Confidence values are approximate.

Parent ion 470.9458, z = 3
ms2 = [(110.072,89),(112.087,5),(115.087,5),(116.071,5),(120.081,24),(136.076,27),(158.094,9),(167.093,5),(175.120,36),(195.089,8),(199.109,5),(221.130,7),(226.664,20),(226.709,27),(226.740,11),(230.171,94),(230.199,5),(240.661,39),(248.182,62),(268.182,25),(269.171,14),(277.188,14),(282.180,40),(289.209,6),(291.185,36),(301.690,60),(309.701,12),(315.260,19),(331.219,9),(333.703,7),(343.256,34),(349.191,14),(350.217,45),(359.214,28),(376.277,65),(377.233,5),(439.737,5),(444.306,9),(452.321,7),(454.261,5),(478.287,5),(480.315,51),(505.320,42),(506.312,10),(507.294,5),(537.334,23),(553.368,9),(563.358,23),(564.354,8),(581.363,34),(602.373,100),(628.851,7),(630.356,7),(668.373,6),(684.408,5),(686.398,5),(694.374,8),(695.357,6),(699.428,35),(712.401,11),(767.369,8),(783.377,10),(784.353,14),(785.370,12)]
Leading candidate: [+229.1629]-IHTMPPEK[+229.1629] (90%)
Modifications: a TMT 6/10/11-plex tag on the N-terminus and a TMT 6/10/11-plex tag on K8
Molecular formula: C58[13C]8H109N13[15N]2O16S
Theoretical neutral mass: 1409.8107 Da
Explained intensity: 61%
Order taken from the database: none
Ions assigned:
  376.277 y1 +K[+229.1629]
  505.320 y2 +E
  602.373 y3 +P
  301.690 y3++
  699.428 y4 +P
  350.217 y4++
  343.256 b1 +[+229.1629]-I
  480.315 b2 +H
  240.661 b2++
  581.363 b3 +T
  291.185 b3++
  712.401 b4 +M
  563.358 b3-H2O
  282.180 b3-H2O++
  315.260 a1
  452.321 a2
  553.368 a3
  684.408 a4
  110.072 Imm-H
  230.171 intact tag
  564.354 b3-H2O 13C

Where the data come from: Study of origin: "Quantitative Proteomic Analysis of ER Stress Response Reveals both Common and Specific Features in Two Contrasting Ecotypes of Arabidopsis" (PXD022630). Taxon: Arabidopsis thaliana. Sample details: material: whole seedlings. The digestion used trypsin. Instrument: Q Exactive, HCD.